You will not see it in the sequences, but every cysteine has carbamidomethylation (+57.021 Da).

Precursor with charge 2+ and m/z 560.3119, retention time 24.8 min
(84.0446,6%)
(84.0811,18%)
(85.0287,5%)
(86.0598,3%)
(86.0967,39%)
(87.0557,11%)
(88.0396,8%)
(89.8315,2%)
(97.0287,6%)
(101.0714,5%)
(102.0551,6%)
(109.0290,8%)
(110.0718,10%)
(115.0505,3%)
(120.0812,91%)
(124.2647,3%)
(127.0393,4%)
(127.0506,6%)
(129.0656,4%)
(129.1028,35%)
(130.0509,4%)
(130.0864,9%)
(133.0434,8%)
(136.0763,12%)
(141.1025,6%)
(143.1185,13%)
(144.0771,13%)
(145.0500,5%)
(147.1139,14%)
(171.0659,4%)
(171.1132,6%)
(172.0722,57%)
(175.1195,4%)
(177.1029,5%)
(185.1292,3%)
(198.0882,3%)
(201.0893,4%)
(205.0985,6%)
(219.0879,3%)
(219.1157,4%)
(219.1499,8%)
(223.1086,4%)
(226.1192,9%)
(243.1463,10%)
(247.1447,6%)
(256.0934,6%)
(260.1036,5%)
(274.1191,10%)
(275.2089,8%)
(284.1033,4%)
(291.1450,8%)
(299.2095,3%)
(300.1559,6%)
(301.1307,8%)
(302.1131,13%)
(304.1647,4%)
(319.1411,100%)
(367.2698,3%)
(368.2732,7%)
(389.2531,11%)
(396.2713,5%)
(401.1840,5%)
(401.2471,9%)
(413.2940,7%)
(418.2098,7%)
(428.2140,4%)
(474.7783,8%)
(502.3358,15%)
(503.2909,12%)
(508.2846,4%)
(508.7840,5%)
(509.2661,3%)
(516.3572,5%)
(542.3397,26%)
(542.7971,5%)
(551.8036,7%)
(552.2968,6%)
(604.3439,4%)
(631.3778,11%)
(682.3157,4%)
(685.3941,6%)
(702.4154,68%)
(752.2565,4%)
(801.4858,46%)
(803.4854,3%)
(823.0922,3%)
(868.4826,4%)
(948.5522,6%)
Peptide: NGFVAELNKK
Conf.: 99%
Formula: C50H82N14O15 | Monoisotopic mass: 1118.6084 Da | Precursor error: +0.7 ppm | Matched intensity: 73% | Precursor neutral mass: 1118.609 Da | Residues whose order the peaks leave open: none
Peak labels: 319.1411 b3, 120.0812 Imm-F, 702.4154 y6, 172.0722 b2, 801.4858 y7, 86.0967 Imm-L/I, 129.1028 y1-18, 84.0811 Imm-K-17, 502.3358 y4, 147.1139 y1, 143.1185 VA-28 internal, 302.1131 b3-17, 144.0771 a2, 503.2909 y9(2+), 389.2531 y3, 87.0557 a1, 631.3778 y5, 243.1463 NK internal, 130.0864 y1-17, 401.2471 y7(2+), 291.1450 a3, 219.1499 FV-28 internal, 275.2089 y2, 301.1307 b3-18, 474.7783 y8(2+), 551.8036 precursor-17(2+), 418.2098 b4, 247.1447 FV internal, 685.3941 y6-17, 948.5522 y8, 171.1132 VA internal, 102.0551 Imm-E, 205.0985 GF internal, 300.1559 VAE internal, 84.0446 Imm-E-18, 401.1840 b4-17, 177.1029 GF-28 internal, 304.1647 GFV internal, 201.0893 AE internal, 428.2140 AELN internal

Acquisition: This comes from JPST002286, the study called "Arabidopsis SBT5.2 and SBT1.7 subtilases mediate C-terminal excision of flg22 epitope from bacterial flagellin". The sample: organism: Arabidopsis thaliana; strain: Columbia; material: submerged culture medium; genotype: wild type; medium: B5 liquid medium with 1% sucrose; extract: Lys-C/trypsin digest. The peptides come from proteins digested with trypsin. Spectra from Q Exactive, fragmentation method HCD.